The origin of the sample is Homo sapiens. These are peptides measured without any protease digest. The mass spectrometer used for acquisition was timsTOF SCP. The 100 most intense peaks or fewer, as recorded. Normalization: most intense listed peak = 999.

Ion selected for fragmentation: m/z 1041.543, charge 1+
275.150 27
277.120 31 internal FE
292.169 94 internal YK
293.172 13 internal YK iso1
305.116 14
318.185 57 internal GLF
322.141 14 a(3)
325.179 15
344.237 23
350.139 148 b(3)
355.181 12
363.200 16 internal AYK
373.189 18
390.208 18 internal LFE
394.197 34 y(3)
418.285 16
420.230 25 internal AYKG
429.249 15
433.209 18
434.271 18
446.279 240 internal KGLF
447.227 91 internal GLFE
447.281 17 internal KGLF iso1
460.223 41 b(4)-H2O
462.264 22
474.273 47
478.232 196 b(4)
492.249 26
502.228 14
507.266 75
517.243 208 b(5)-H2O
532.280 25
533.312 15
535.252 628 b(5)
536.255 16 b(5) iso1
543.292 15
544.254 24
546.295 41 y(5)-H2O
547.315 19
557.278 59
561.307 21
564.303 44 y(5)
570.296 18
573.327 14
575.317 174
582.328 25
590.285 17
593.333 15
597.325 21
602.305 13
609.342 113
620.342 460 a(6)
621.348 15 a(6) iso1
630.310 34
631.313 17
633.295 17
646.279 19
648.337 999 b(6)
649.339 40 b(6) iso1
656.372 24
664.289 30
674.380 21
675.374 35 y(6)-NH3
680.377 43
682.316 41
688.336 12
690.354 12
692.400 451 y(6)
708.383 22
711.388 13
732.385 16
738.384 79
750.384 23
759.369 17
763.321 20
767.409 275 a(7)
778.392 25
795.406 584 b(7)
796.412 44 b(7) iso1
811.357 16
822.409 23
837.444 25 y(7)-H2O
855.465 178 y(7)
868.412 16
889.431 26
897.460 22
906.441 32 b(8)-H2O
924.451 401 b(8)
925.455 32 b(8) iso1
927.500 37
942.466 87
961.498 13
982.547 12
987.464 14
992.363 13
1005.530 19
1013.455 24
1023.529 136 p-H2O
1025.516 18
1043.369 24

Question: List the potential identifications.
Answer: DAYKGLFEV (99%)

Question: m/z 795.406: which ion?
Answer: The m/z 795.406 peak is b(7), meaning the first 7 residues (DAYKGLF), charge 1+.

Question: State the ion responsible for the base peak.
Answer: Ion: b(6). m/z: 648.337. Corresponds to the first 6 residues (DAYKGL), charge 1+.